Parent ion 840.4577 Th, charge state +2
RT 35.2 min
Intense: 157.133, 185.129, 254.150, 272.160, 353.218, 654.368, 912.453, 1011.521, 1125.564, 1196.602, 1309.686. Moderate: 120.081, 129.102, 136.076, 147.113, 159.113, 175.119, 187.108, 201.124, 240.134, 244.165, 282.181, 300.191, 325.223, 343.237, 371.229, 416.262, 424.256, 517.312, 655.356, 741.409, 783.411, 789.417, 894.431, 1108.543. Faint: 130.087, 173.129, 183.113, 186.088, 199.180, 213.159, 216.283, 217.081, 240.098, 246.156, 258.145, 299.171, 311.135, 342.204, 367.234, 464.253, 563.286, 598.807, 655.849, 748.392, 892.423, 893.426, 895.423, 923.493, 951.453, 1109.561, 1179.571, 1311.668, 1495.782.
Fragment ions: 157.133 [a_2+], 159.113 [internal-SV-CO], 173.129 [internal-LS-CO], 175.119 [y_1+], 183.113 [internal-LS-H2O], 185.129 [b_2+], 186.088 [internal-AN], 187.108 [internal-SV], 201.124 [internal-LS], 213.159 [internal-VL], 244.165 [a_3+], 246.156 [y_2+], 254.150 [b_3-H2O+], 272.160 [b_3+], 282.181 [internal-LSV-H2O], 299.171 [internal-LAN], 300.191 [internal-LSV], 343.237 [a_4+], 353.218 [b_4-H2O+], 371.229 [b_4+], 416.262 [y_4+], 517.312 [y_5+], 563.286 [y_10++], 598.807 [y_11++], 654.368 [y_6+], 748.392 [y_14++], 783.411 [y_7+], 895.423 [y_8-NH3+], 912.453 [y_8+], 1011.521 [y_9+], 1108.543 [y_10-NH3+], 1125.564 [y_10+], 1179.571 [y_11-NH3+], 1196.602 [y_11+], 1309.686 [y_12+], 1495.782 [y_14+]
Assignment: ALSVLANVEEHTGLAR
Confidence: confident, 99%
Calculated monoisotopic mass: 1678.9002 Da; Bond coverage: 13 of 15; Protein's organism: Echinococcus multilocularis; Observed mass: 1678.901 Da; Residues the ladder does not order: A1-L2, G13-L14

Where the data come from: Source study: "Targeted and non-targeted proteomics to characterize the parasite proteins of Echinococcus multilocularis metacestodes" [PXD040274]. The specimen is from Echinococcus multilocularis. Sample conditions: material: metacestode vesicle tissue; method: nanoLC C18, Q Exactive, data-dependent label-free. Protease used: trypsin. Fragmentation | HCD.